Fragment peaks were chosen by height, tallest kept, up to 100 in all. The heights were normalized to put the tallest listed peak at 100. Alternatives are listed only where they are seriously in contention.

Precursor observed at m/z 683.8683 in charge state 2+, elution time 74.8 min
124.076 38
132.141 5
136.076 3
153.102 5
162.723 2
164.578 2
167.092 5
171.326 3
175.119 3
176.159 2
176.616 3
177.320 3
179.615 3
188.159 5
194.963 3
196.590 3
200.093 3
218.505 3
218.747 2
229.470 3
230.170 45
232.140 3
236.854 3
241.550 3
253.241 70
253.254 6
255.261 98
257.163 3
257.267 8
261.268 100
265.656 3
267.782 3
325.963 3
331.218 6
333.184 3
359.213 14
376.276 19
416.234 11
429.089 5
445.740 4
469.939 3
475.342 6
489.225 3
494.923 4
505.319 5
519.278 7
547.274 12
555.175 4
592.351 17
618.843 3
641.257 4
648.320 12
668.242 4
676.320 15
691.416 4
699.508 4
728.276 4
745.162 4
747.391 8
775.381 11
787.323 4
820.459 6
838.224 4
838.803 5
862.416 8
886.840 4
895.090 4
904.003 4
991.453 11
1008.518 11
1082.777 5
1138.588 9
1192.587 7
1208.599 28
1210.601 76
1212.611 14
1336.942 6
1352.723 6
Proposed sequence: (tmt)-EGMEVSEK(tmt)
Certainty: 0.99
Alternatives: none close
Elemental formula: C52[13C]8H101N11[15N]2O20S
Calculated monoisotopic mass: 1365.7216 Da
Error: +0.4 ppm
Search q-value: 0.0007
Neutral mass: 1365.722 Da
Order not fixed by the main ion series: none
What each peak is: 230.170 whole tag | 331.218 a1 | 359.213 b1 | 376.276 y1 | 416.234 b2 | 505.319 y2 | 519.278 a3 | 547.274 b3 | 592.351 y3 | 648.320 a4 | 676.320 b4 | 691.416 y4 | 747.391 a5 | 775.381 b5 | 820.459 y5 | 862.416 b6 | 991.453 b7 | 1008.518 y7

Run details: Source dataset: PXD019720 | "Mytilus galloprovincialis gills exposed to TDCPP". The specimen is from Mytilus galloprovincialis. Proteins were cut into peptides with trypsin. The instrument used was LTQ Orbitrap Elite.